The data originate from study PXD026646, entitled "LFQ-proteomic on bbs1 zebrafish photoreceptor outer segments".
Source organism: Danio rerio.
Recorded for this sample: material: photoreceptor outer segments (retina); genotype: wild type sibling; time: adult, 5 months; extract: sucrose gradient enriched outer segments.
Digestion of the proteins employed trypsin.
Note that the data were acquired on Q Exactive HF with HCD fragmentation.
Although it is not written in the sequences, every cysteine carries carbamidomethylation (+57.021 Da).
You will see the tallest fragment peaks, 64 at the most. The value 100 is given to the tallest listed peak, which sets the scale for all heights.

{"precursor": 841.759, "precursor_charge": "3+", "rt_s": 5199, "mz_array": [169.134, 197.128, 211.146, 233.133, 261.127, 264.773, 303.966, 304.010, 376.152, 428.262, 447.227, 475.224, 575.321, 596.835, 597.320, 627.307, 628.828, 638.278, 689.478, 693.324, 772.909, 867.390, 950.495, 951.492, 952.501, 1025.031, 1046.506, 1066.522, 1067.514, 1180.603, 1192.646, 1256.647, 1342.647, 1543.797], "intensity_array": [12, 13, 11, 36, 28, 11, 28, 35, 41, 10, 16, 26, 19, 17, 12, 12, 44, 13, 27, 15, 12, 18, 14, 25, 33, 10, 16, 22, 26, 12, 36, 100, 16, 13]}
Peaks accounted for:
- 575.321: y5+
- 1046.506: y9+
- 1256.647: y11+
- 628.828: y11++
- 1543.797: y14+
- 1025.031: y18++
- 261.127: b2+
- 376.152: b3+
- 475.224: b4+
- 638.278: b5+
- 867.390: b7+
- 1067.514: b9+
- 1192.646: y11-CH4SO+
- 197.128: b2-CH4SO+
- 233.133: a2+
- 447.227: a4+
- 211.146: int(IP)
Interpretation: M(+15.99)LDVYTQISSIPIGYNHPALM(+15.99)K (90%)
Monoisotopic mass: 2522.2549 Da; Explained intensity: 60%